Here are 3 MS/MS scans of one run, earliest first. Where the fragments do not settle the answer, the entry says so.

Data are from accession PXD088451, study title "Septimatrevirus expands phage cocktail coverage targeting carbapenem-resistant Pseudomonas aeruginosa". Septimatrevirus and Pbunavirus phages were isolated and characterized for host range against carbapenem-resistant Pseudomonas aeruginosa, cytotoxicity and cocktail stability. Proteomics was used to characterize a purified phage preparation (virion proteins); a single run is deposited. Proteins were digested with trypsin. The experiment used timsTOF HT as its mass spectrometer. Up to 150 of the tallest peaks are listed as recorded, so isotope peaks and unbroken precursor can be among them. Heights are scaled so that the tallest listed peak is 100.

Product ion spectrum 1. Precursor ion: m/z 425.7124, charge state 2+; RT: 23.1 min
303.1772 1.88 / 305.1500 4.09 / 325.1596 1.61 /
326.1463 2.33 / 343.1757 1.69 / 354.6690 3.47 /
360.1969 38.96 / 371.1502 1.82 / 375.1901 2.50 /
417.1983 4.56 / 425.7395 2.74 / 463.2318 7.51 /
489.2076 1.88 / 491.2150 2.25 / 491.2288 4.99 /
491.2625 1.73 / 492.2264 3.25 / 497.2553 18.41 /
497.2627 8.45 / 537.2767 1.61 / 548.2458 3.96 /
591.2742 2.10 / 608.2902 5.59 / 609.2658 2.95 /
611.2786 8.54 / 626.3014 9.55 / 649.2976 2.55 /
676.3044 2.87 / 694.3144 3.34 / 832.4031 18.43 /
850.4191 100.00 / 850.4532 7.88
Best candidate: Q(-nh3)LEHGQR
Probability: 75%
Alternatives: -
Labelled peaks: y2 at 303.1772, y3 at 360.1969, y4 at 497.2553, y5 at 626.3014, b4 at 491.2288, b5 at 548.2458, b6 at 676.3044, y3-NH3 at 343.1757, y5-H2O at 608.2902, y5-NH3 at 609.2658, a4 at 463.2318, precursor-NH3(2+) at 417.1983, precursor at 850.4191

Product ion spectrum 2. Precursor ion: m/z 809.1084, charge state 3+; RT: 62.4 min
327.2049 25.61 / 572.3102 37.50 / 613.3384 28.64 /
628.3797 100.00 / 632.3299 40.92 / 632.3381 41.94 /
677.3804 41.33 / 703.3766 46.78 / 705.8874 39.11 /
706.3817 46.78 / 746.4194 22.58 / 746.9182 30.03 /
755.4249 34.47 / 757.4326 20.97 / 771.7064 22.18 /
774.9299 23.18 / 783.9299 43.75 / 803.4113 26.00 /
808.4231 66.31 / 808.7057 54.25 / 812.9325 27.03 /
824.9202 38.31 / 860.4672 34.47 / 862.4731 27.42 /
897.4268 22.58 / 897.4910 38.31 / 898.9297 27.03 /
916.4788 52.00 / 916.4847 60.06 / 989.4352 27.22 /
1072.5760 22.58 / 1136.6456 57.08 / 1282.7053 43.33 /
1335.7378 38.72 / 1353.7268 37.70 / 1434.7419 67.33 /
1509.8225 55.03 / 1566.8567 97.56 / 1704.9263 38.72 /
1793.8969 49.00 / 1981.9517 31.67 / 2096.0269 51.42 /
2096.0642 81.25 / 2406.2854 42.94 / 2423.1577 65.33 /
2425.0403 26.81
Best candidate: IEGTK(cam)TPIGSIAGAGVGGVAGSAVGGGK
Probability: 30%
Alternatives: -
Labelled peaks: y8 at 632.3381, y9 at 703.3766, y12 at 916.4847, y14 at 1072.5760, y15(2+) at 572.3102, b8 at 897.4910, b12(2+) at 613.3384, b13 at 1282.7053, b14 at 1353.7268, b14(2+) at 677.3804, b15(2+) at 705.8874, b16 at 1509.8225, b16(2+) at 755.4249, b17 at 1566.8567, b17(2+) at 783.9299, y21-NH3(2+) at 812.9325, b11-H2O at 1136.6456, b14-H2O at 1335.7378, b16-H2O(2+) at 746.4194, b16-NH3(2+) at 746.9182, b17-H2O(2+) at 774.9299, b19-H2O at 1704.9263

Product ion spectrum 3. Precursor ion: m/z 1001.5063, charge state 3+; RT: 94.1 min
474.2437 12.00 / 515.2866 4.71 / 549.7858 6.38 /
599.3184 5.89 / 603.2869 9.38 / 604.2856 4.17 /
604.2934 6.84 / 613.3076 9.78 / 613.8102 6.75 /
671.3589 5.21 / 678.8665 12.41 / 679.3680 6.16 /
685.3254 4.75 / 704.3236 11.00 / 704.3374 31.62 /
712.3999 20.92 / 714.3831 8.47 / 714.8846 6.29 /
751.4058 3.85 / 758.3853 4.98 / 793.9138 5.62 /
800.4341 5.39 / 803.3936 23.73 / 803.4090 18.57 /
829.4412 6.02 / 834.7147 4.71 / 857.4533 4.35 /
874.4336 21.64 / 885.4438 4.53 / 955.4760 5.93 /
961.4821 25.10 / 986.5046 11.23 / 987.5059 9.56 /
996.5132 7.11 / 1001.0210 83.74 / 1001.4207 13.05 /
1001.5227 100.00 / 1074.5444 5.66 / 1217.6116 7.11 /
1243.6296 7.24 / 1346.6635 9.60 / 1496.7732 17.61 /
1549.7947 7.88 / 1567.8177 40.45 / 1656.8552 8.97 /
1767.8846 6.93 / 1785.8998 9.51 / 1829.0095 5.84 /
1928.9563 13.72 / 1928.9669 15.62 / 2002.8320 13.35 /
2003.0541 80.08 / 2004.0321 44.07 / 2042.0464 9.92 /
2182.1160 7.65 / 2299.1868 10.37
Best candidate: QTIQQIGSSATQLASAAEE(me)LSAVTEQGNR
Probability: 40%
Alternatives: -
Labelled peaks: y4 at 474.2437, y5 at 603.2869, y6 at 704.3374, y7 at 803.3936, y8 at 874.4336, y9 at 961.4821, y10 at 1074.5444, y11 at 1217.6116, y12 at 1346.6635, b5 at 599.3184, b6 at 712.3999, b12 at 1243.6296, b17 at 1656.8552, b18 at 1785.8998, b19 at 1928.9563, b20 at 2042.0464, b23 at 2299.1868, b7-H2O at 751.4058, b10-H2O at 996.5132, b15-H2O at 1496.7732, b16-H2O at 1567.8177, b18-H2O at 1767.8846, b22-H2O at 2182.1160, y5 iso1 at 604.2856, y5 iso1 at 604.2934